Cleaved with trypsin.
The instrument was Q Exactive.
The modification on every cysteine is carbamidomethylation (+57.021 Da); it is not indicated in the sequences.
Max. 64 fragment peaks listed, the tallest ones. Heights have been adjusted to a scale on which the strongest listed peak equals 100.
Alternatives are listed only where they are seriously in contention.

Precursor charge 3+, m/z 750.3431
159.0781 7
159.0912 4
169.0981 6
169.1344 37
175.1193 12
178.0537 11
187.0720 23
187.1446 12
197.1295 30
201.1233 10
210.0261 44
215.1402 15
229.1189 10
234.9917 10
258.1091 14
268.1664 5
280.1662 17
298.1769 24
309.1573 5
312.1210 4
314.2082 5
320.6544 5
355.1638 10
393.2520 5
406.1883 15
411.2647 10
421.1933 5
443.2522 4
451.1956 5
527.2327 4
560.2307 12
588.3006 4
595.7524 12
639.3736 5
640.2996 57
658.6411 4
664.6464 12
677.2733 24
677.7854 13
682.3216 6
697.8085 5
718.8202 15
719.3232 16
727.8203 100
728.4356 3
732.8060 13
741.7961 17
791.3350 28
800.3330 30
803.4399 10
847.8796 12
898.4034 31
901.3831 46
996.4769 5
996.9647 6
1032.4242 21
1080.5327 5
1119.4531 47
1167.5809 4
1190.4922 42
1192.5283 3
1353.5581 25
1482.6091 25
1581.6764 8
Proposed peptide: ADAPVTIVEYASMTCPHCAR (99%)
Modified residues: only the fixed ones; Calculated mass: 2248.0075 Da; Error: -0.0 ppm; Order taken from the database: A1-D2, P16-H17, C18-A19
Peak annotations:
- 159.0781: a2
- 169.0981: int(AP)
- 169.1344: int(PV-CO)
- 175.1193: y1
- 187.0720: b2
- 187.1446: int(TI-CO)
- 197.1295: int(PV)
- 201.1233: int(VT)
- 215.1402: int(TI)
- 229.1189: int(VE)
- 258.1091: b3
- 268.1664: int(APV)
- 280.1662: int(PVT-H2O)
- 298.1769: int(PVT)
- 314.2082: int(VTI)
- 320.6544: y5++
- 355.1638: b4
- 406.1883: y3
- 411.2647: int(PVTI)
- 443.2522: int(TIVE)
- 451.1956: y7++
- 560.2307: y9++
- 595.7524: y10++
- 639.3736: int(PVTIVE)
- 640.2996: y5
- 664.6464: y17+++
- 677.2733: y11++
- 732.8060: y12-H2O++
- 741.7961: y12++
- 791.3350: y13++
- 800.3330: y6
- 847.8796: y14++
- 898.4034: y15++
- 901.3831: y7
- 996.4769: y17++
- 1032.4242: y8
- 1119.4531: y9
- 1190.4922: y10
- 1353.5581: y11
- 1482.6091: y12
- 1581.6764: y13